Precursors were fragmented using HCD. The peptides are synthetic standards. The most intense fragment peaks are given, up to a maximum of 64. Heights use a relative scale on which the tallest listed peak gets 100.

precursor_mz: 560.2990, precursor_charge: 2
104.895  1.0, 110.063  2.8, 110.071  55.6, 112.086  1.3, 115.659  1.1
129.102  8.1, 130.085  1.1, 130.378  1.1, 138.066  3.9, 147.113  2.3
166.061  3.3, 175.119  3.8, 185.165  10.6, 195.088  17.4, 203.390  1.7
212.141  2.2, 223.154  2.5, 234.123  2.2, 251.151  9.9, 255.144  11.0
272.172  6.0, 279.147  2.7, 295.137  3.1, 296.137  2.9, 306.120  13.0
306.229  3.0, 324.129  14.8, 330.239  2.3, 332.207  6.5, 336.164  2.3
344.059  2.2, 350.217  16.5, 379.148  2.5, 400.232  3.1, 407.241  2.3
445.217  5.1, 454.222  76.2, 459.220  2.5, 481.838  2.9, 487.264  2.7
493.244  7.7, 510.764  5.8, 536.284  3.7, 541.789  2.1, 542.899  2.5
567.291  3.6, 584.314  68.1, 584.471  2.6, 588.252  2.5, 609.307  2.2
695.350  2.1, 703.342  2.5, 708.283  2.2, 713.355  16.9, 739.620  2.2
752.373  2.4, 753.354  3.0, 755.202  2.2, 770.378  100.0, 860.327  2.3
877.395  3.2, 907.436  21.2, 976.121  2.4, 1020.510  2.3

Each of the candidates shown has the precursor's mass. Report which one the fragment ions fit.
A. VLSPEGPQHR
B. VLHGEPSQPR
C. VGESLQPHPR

Candidate B, VLHGEPSQPR. Count of matched b and y ions: 5 for A, 14 for B and 4 for C.

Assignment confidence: 0.99
Interpreted peaks: {"y7+": 770.378, "y8++": 454.222, "y5+": 584.314, "imm. H": 110.071, "y8+": 907.436, "internal HG": 195.088, "y6+": 713.355, "b3+": 350.217, "internal HGE": 324.129, "internal HGE-H2O": 306.120, "y2-NH3+": 255.144, "a2+": 185.165, "internal LH": 251.151, "b3-H2O+": 332.207, "y2+": 272.172, "y9++": 510.764, "y8-H2O++": 445.217, "y1+": 175.119, "b5+": 536.284, "y5-NH3+": 567.291, "y3+": 400.232, "y7-NH3+": 753.354, "y4+": 487.264, "internal LH-CO": 223.154, "y7-H2O+": 752.373, "b4+": 407.241, "y9+": 1020.510, "y6-H2O+": 695.350, "imm. R-NH3": 112.086}